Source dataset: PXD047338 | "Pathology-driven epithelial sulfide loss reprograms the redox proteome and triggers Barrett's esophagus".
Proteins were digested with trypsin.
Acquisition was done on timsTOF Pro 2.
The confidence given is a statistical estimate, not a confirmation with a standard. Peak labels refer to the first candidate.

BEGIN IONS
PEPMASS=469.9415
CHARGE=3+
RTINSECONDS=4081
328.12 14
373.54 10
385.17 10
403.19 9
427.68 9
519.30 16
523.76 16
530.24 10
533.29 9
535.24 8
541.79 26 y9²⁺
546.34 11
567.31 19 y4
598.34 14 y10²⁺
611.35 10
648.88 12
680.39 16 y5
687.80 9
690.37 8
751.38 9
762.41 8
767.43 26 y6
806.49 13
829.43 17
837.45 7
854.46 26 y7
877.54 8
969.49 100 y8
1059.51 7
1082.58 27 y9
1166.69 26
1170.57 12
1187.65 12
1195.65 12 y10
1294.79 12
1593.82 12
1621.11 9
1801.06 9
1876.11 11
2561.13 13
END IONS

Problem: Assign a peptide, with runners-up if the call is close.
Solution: IVLLDSSLEYKK
Est. probability: 0.99

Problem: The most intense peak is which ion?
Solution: The ion observed at m/z 969.49 is y8. It represents the last 8 residues (DSSLEYKK), charge 1+.